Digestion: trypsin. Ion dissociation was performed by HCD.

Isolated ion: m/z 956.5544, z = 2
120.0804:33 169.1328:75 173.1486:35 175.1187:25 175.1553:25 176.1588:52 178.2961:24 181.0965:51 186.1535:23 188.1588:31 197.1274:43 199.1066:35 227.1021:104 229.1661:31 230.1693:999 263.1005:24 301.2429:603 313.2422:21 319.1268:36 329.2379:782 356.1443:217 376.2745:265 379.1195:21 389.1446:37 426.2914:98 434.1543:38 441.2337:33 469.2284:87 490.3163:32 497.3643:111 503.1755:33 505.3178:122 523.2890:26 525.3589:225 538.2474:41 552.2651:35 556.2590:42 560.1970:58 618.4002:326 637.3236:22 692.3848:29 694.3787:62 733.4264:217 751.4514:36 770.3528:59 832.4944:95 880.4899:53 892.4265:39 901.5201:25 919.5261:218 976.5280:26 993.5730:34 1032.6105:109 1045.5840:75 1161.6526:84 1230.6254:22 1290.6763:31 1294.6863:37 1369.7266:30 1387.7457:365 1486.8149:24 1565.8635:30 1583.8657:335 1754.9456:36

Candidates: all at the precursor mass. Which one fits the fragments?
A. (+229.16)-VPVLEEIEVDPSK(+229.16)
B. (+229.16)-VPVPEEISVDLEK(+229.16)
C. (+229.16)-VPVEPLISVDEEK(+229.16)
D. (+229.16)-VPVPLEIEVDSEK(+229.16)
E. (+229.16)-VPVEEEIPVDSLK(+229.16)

Selected: B, (+229.16)-VPVPEEISVDLEK(+229.16). Matched b and y ions per candidate: 8 for A, 18 for B, 11 for C, 10 for D and 8 for E.

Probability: 99%
Identified fragments:
376.2745 y1
505.3178 y2
618.4002 y3
733.4264 y4
832.4944 y5
919.5261 y6
1032.6105 y7
1161.6526 y8
1387.7457 y10
694.3787 y10^2+
1486.8149 y11
1583.8657 y12
329.2379 b1
426.2914 b2
525.3589 b3
751.4514 b5
880.4899 b6
993.5730 b7
901.5201 y6-H2O
1369.7266 y10-H2O
1565.8635 y12-H2O
301.2429 a1
497.3643 a3
169.1328 PV-CO internal
197.1274 PV internal
199.1066 PE-CO internal
227.1021 PE internal
356.1443 PEE internal
469.2284 PEEI internal
552.2651 PVPEE internal
556.2590 PEEIS internal
230.1693 cleaved tag